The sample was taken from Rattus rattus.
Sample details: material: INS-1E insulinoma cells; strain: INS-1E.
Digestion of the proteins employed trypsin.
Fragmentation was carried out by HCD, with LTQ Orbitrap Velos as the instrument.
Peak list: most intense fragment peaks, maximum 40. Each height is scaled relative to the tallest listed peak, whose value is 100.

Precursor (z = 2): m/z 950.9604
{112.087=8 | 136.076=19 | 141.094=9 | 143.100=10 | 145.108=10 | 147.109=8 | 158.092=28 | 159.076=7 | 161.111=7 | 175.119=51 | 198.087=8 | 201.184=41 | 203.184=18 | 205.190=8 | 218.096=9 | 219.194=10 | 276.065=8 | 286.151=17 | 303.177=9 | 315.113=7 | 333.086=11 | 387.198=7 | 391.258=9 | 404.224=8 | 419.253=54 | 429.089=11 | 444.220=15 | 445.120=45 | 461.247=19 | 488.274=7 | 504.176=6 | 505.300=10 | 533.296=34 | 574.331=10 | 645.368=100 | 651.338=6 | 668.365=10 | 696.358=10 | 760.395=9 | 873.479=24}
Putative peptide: (+304.21)-NNYGC(+57.02)DLDALGTGAR - 99%
Modified residues: an iTRAQ 8-plex tag on the N-terminus and carbamidomethylation on C5; Formula: C71[13C]7H125N24[15N]O28S; Mass error: +0.6 ppm; Intensity explained: 69%; Cleavages seen: 11 of 14; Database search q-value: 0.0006; From protein: Neuralized-like protein 4 (Neurl4, D4A198); Protein positions: 821-835; Measured neutral mass: 1899.906 Da
Peak assignments:
{112.087=8 imm(R-NH3) | 136.076=19 imm(Y) | 141.094=9 n/a | 143.100=10 n/a | 145.108=10 n/a | 147.109=8 n/a | 158.092=28 y1-NH3 | 159.076=7 internal GT | 161.111=7 n/a | 175.119=51 y1 | 198.087=8 n/a | 201.184=41 n/a | 203.184=18 n/a | 205.190=8 n/a | 218.096=9 n/a | 219.194=10 n/a | 276.065=8 internal C(+57.02)D | 286.151=17 y3-NH3 | 303.177=9 y3 | 315.113=7 n/a | 333.086=11 internal GC(+57.02)D | 387.198=7 y4-NH3 | 391.258=9 a1 | 404.224=8 y4 | 419.253=54 b1 | 429.089=11 n/a | 444.220=15 y5-NH3 | 445.120=45 n/a | 461.247=19 y5 | 488.274=7 n/a | 504.176=6 internal C(+57.02)DLD | 505.300=10 a2 | 533.296=34 b2 | 574.331=10 y6 | 645.368=100 y7 | 651.338=6 n/a | 668.365=10 a3 | 696.358=10 b3 | 760.395=9 y8 | 873.479=24 y9}